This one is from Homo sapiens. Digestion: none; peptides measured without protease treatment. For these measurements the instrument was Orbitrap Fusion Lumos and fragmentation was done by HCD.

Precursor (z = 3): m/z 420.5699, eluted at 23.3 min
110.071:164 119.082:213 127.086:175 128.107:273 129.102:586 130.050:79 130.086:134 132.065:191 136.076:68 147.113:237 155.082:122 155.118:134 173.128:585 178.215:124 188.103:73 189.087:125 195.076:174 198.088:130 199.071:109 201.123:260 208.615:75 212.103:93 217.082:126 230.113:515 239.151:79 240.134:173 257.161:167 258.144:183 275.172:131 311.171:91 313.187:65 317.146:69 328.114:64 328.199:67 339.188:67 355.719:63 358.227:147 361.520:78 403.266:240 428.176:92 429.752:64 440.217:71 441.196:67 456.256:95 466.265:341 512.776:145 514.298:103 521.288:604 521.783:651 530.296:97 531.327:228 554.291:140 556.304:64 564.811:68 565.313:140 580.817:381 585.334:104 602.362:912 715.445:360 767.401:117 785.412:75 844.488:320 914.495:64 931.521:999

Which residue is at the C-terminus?
K, that is, lysine.

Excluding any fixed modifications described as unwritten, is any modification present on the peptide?
No modification to report.

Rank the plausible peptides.
VTQSEIAQKQK (confidence 0.99)

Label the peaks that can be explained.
{"129.102": "y1-H2O", "130.086": "y1-NH3", "147.113": "y1", "173.128": "a2", "189.087": "internal SE-CO", "199.071": "internal SE-H2O", "201.123": "b2", "212.103": "internal TQ-H2O", "217.082": "internal SE", "230.113": "internal TQ", "257.161": "y2-H2O", "258.144": "y2-NH3", "275.172": "y2", "311.171": "b3-H2O", "313.187": "internal IAQ", "317.146": "internal TQS", "328.199": "internal AQK", "358.227": "y6^2", "403.266": "y3", "456.256": "internal AQKQ", "466.265": "y8^2", "514.298": "y4-NH3", "521.288": "y9-H2O^2", "521.783": "y9-NH3^2", "530.296": "y9^2", "531.327": "y4", "580.817": "y10^2", "585.334": "y5-NH3", "602.362": "y5", "715.445": "y6", "844.488": "y7", "914.495": "y8-NH3", "931.521": "y8"}

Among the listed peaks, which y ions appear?
y1, y2, y3, y4, y5, y6, y7, y8, y9 and y10.